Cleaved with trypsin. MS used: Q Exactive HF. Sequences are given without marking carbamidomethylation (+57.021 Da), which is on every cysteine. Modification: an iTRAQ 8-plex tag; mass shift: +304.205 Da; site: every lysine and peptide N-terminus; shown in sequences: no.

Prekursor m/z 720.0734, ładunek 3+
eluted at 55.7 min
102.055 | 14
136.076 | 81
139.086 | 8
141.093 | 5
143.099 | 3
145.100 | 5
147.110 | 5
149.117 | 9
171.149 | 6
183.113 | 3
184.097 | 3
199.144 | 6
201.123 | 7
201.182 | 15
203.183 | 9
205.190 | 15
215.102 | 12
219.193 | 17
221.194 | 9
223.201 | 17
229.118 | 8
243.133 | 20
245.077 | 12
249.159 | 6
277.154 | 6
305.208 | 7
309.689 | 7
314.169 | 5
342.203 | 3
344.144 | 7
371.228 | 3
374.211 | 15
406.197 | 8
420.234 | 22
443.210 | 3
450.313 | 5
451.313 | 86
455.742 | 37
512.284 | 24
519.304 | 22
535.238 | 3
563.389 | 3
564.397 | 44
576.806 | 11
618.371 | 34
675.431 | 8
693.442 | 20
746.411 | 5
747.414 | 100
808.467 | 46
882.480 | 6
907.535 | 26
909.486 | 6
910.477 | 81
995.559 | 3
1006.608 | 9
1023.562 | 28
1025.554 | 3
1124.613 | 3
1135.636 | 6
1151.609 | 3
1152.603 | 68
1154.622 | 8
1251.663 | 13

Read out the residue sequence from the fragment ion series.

The precursor ion (m/z 720.0734, charge 3+) has a neutral mass of 2157.198 Da.

y series (read from the C-terminus; start 19.018, water plus a proton):
y1 451.313: +432.295 = K(+304.21)
y2 564.397: +113.084 = L/I
y3 693.442: +129.045 = E
y4 808.467: +115.025 = D
y5 907.535: +99.068 = V
y6 1006.608: +99.073 = V
y7 1135.636: +129.028 = E
Step from the last y ion to MH+: 1022.57 = a gap (residues unknown)

From a start of one proton (1.007), the b ions read from the N-terminal end:
b1 420.234: +419.227 = D with the terminal +304.21
b2 519.304: +99.070 = V
b3 618.371: +99.067 = V
b4 747.414: +129.043 = E
b5 910.477: +163.063 = Y
b6 1023.562: +113.085 = L/I
b7 1152.603: +129.041 = E
b8 1251.663: +99.060 = V

Matched to DVVEYLEVVDELK, 2157.203 Da calc. Caveat: nothing in these steps tells L from I.

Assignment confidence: very high, 99%
Fragment annotation: 102.055 Imm-E; 136.076 Imm-Y; 171.149 int(VV-CO); 199.144 int(VV); 201.123 int(VE-CO); 215.102 int(VD); 229.118 int(VE); 243.133 int(LE); 245.077 int(DE); 249.159 int(YL-CO); 277.154 int(YL); 314.169 int(VVD); 344.144 int(VDE); 406.197 int(EYL); 420.234 b(1); 443.210 int(EVVD); 451.313 y(1); 519.304 b(2); 535.238 int(EYLE); 564.397 y(2); 618.371 b(3); 675.431 y(3)-H2O; 693.442 y(3); 747.414 b(4); 808.467 y(4); 882.480 a(5); 907.535 y(5); 910.477 b(5); 995.559 a(6); 1006.608 y(6); 1023.562 b(6); 1124.613 a(7); 1135.636 y(7); 1152.603 b(7); 1251.663 b(8)